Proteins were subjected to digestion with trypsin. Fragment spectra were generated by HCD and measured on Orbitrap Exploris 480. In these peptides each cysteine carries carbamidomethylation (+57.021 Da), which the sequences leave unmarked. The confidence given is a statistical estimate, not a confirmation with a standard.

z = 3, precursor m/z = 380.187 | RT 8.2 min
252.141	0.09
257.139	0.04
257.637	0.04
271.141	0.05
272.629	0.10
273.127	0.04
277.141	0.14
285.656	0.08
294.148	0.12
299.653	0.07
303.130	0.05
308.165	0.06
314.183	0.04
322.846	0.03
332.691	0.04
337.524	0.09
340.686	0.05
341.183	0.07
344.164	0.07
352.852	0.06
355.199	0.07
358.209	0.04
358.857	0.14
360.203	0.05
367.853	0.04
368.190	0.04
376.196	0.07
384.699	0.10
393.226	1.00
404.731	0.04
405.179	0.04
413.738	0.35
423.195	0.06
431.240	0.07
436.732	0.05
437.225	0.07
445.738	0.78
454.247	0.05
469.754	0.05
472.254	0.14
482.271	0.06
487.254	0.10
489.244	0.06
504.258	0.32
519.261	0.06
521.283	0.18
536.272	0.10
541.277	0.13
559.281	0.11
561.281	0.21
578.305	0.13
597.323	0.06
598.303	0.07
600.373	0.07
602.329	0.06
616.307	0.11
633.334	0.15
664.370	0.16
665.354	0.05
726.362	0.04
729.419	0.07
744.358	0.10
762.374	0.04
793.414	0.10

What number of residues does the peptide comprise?
9 residues in total.

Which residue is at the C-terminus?
It is lysine (K).

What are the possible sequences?
TM[Oxidation]PEKLEM[Oxidation]K, 0.99

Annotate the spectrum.
- 294.148: y_2
- 332.691: y_5^2
- 355.199: int. PEK
- 358.857: prec-CH4SO^3
- 405.179: y_3-H2O
- 413.738: y_7-CH4SO^2
- 423.195: y_3
- 436.732: y_7-H2O^2
- 437.225: y_7-NH3^2
- 445.738: y_7^2
- 487.254: y_8-CH4SO^2
- 519.261: y_8^2
- 536.272: y_4
- 597.323: int. PEKLE
- 600.373: y_5-CH4SO
- 664.370: y_5
- 729.419: y_6-CH4SO
- 744.358: int. PEKLEM[Oxidation]
- 793.414: y_6
Likely interfering peptide: KQTGGSGQFAR (3+), giving b_3 358.209, y_3 393.226, b_5 472.254, y_4 521.283, b_6 559.281, y_5 578.305, b_7 616.307